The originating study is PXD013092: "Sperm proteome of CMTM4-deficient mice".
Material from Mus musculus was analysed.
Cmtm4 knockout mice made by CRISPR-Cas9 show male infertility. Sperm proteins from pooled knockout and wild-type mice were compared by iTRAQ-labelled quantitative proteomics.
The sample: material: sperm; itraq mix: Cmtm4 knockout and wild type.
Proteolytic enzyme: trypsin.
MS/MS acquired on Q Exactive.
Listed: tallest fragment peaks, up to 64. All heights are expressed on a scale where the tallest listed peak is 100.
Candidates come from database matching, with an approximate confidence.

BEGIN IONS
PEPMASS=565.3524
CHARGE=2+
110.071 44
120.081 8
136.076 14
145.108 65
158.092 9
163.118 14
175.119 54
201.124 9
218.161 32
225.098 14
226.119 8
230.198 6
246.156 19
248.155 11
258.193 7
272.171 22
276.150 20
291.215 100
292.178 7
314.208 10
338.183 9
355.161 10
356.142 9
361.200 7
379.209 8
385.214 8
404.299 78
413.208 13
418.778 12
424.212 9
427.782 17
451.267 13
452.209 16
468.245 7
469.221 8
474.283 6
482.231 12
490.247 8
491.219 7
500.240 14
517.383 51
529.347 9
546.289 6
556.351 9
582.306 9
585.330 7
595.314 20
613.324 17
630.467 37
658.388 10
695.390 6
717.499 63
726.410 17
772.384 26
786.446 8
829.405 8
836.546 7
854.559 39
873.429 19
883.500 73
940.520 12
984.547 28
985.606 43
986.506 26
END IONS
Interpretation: [iTRAQ4plex]-MHSLLIK[iTRAQ4plex], 99%
Modifications: an iTRAQ 4-plex tag on the N-terminus and an iTRAQ 4-plex tag on K7
Molecular formula: C46[13C]6H92N12[15N]2O11S
Matched intensity: 55%
Bonds covered: 6 of 6
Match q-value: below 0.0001
Protein match: Coatomer subunit alpha (Copa, Q8CIE6)
Location: 432-438
Species: Mus musculus
Neutral mass: 1128.690 Da
Order not shown by the fragments: none
Marked peaks: 110.07 [imm. H]; 145.11 [tag ion]; 201.12 [SL internal]; 225.10 [HS internal]; 248.16 [a1]; 276.15 [b1]; 291.22 [y1]; 314.21 [SLL internal]; 338.18 [HSL internal]; 385.21 [a2]; 404.30 [y2]; 413.21 [b2]; 418.78 [y6-H2O++]; 427.78 [y6++]; 451.27 [HSLL internal]; 482.23 [b3-H2O]; 500.24 [b3]; 517.38 [y3]; 556.35 [p-H2O++]; 585.33 [a4]; 595.31 [b4-H2O]; 613.32 [b4]; 630.47 [y4]; 717.50 [y5]; 726.41 [b5]; 836.55 [y6-H2O]; 854.56 [y6]